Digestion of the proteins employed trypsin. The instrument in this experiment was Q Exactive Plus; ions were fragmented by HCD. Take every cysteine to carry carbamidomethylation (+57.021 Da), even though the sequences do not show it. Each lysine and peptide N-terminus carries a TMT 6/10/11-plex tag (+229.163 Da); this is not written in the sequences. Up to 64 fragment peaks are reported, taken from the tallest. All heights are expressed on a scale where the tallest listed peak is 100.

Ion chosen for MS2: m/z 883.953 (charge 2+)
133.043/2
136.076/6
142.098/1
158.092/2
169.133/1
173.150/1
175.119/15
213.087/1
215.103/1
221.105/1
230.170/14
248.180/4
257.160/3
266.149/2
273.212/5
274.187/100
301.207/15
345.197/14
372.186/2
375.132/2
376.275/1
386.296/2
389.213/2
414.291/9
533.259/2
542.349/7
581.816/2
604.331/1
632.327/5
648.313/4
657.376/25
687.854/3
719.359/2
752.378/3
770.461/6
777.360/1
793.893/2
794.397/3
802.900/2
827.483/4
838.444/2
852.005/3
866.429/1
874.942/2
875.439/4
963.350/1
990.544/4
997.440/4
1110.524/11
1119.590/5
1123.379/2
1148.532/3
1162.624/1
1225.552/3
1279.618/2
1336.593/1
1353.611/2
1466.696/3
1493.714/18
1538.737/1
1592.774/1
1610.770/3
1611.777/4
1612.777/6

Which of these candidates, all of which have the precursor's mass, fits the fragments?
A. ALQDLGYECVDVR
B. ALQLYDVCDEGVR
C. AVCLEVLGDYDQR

It's A: ALQDLGYECVDVR. Matches (b and y ions) = 21 for A, 10 for B and 4 for C.

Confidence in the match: 0.99
Assignments:
175.119: y1
274.187: y2
389.213: y3
648.313: y5
777.360: y6
997.440: y8
1110.524: y9
1225.552: y10
1353.611: y11
1466.696: y12
301.207: b1
414.291: b2
542.349: b3
657.376: b4
770.461: b5
827.483: b6
990.544: b7
1119.590: b8
1279.618: b9
1493.714: b11
1592.774: b12
158.092: y1-NH3
257.160: y2-NH3
372.186: y3-NH3
1336.593: y11-NH3
273.212: a1
386.296: a2
874.942: p-H2O(2+)
875.439: p-NH3(2+)
215.103: internal VD
375.132: internal CVD
133.043: C(cam) immonium
136.076: Y immonium
230.170: intact tag